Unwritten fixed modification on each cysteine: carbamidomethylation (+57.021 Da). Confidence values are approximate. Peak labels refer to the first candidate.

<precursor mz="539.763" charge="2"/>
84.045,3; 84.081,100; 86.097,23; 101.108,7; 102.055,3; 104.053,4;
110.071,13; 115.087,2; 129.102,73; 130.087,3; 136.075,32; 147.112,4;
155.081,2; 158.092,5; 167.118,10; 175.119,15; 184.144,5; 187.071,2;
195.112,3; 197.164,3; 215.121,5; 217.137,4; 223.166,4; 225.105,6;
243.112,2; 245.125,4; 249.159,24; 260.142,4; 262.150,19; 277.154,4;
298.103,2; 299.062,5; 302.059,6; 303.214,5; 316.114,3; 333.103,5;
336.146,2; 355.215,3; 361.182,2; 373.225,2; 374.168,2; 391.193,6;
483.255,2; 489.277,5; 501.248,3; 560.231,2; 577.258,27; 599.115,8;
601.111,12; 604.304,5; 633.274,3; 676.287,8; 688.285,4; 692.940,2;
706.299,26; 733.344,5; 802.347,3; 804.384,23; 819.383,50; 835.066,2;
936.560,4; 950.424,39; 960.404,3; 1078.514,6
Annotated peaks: 175.119 y1 +R; 262.150 y2 +S; 391.193 y3 +E; 577.258 y5 +GE; 706.299 y6 +E; 819.383 y7 +L; 950.424 y8 +M; 260.142 b2 +KM; 373.225 b3 +L; 158.092 y1-NH3; 245.125 y2-NH3; 374.168 y3-NH3; 560.231 y5-NH3; 688.285 y6-H2O; 243.112 b2-NH3; 355.215 b3-H2O; 101.108 a1; 1078.514 precursor; 298.103 internal-EGE-H2O; 316.114 internal-EGE; 84.045 imm. E-H2O; 84.081 imm. K-NH3; 86.097 imm. L/I; 102.055 imm. E; 104.053 imm. M
Ranking:
1. KMLEGEESR (very high)
Modifications: none | Molecular formula: C43H75N13O17S | Monoisotopic mass: 1077.5125 Da | Matched intensity: 54% | Backbone bonds with an ion: 7 of 8 | Protein match: LTD domain-containing protein (A0A5K4FFR4) | Position in protein: 397-405 | Species: Schistosoma mansoni | Order taken from the database: G5-E6

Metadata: Sampled organism(s): Schistosoma mansoni. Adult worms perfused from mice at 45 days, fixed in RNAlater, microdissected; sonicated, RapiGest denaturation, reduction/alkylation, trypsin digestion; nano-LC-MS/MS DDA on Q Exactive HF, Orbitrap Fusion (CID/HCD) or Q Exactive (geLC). Sample conditions: material: male head; time: adult, 45 days after mouse infection; sex: male. The digest was prepared with trypsin.